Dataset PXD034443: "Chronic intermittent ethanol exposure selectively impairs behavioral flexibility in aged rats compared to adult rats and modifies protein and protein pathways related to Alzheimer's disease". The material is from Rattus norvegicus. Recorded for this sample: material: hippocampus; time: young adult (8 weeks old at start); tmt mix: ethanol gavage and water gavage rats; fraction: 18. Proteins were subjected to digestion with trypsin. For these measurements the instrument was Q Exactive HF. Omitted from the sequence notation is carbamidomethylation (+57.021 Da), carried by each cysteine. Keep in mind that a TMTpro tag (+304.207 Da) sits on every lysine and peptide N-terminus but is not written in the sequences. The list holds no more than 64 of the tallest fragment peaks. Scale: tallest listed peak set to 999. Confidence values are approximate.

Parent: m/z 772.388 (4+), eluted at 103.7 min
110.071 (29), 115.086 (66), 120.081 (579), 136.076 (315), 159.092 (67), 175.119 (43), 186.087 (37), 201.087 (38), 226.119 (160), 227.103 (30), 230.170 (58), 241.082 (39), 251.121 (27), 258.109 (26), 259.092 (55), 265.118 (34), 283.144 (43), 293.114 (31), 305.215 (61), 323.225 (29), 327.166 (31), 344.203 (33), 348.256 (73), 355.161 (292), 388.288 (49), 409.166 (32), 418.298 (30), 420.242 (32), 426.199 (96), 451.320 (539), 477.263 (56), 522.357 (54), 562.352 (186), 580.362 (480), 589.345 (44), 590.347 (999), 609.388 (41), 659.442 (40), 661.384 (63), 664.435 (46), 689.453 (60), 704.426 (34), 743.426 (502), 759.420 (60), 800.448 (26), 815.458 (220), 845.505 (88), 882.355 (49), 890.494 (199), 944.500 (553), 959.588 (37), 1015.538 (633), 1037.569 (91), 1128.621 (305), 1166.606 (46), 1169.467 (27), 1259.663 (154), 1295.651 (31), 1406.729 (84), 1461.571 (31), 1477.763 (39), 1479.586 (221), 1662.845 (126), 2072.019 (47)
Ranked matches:
  DGLPQEALMFANAEEEFFYEK, confident, 99%
Elemental formula: C129[13C]14H210N26[15N]4O43S | Calculated mass: 3085.5240 Da | Explained intensity: 81% | Backbone bonds with an ion: 18 of 20
Peak annotations:
110.071 29 none
115.086 66 none
120.081 579 imm(F)
136.076 315 imm(Y)
159.092 67 none
175.119 43 none
186.087 37 int(AN)
201.087 38 int(EA)
226.119 160 int(PQ)
227.103 30 none
230.170 58 none
241.082 39 int(EE-18)
251.121 27 none
258.109 26 int(QE)
259.092 55 int(EE)
265.118 34 int(YE-28)
283.144 43 none
293.114 31 int(YE)
305.215 61 cleaved tag
323.225 29 none
327.166 31 none
344.203 33 none
348.256 73 none
355.161 292 int(PQE)
388.288 49 none
409.166 32 none
418.298 30 none
420.242 32 b_1
426.199 96 int(PQEA)
451.320 539 y_1
477.263 56 b_2
522.357 54 none
562.352 186 a_3
580.362 480 y_2
589.345 44 none
590.347 999 b_3
609.388 41 none
659.442 40 none
661.384 63 none
664.435 46 none
689.453 60 none
704.426 34 none
743.426 502 y_3
759.420 60 none
800.448 26 none
815.458 220 b_5
845.505 88 none
882.355 49 none
890.494 199 y_4
944.500 553 b_6
959.588 37 none
1015.538 633 b_7
1037.569 91 y_5
1128.621 305 b_8
1166.606 46 y_6
1169.467 27 none
1259.663 154 b_9
1295.651 31 y_7
1406.729 84 b_10
1461.571 31 none
1477.763 39 b_11
1479.586 221 none
1662.845 126 b_13
2072.019 47 none